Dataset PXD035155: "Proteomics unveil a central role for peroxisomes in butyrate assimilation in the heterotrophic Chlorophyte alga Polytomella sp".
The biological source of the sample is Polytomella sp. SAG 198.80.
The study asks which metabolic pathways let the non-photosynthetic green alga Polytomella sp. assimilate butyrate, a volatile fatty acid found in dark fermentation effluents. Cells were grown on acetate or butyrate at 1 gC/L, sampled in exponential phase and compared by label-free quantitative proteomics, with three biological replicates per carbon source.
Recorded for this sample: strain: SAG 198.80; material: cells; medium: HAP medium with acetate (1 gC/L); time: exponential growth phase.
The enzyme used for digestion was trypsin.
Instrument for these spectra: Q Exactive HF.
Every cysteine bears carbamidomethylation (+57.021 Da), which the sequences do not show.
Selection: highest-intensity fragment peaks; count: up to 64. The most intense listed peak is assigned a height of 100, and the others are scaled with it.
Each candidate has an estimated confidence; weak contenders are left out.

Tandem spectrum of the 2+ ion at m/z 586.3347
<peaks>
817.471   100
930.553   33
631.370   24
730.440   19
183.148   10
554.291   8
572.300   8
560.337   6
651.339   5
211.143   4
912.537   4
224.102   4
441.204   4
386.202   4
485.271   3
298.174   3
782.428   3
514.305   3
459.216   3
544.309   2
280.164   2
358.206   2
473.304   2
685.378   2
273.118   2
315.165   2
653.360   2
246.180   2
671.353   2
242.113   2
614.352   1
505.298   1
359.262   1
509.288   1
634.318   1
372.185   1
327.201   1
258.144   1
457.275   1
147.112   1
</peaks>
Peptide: GSPLSVASNIVK
Estimated confidence: 0.99
Modifications: none
Calculated mass: 1170.6608 Da
Matched intensity: 83%
Residues the ladder does not order: G1-S2
Matched peaks:
<peaks>
817.471   100 [y8]
930.553   33 [y9]
631.370   24 [y6]
730.440   19 [y7]
183.148   10 [internal PL-28]
554.291   8 [?]
572.300   8 [?]
560.337   6 [y5]
651.339   5 [?]
211.143   4 [internal PL]
912.537   4 [y9-18]
224.102   4 [b3-18]
441.204   4 [?]
386.202   4 [internal ASNI]
485.271   3 [?]
298.174   3 [internal SPL]
782.428   3 [?]
514.305   3 [y10(2+)]
459.216   3 [?]
544.309   2 [?]
280.164   2 [internal SPL-18]
358.206   2 [?]
473.304   2 [y4]
685.378   2 [?]
273.118   2 [internal ASN]
315.165   2 [internal SNI]
653.360   2 [?]
246.180   2 [y2]
671.353   2 [?]
242.113   2 [b3]
614.352   1 [y6-17]
505.298   1 [y10-18(2+)]
359.262   1 [y3]
509.288   1 [?]
634.318   1 [?]
372.185   1 [internal VASN]
327.201   1 [internal NIV]
258.144   1 [internal SVA]
457.275   1 [?]
147.112   1 [y1]
</peaks>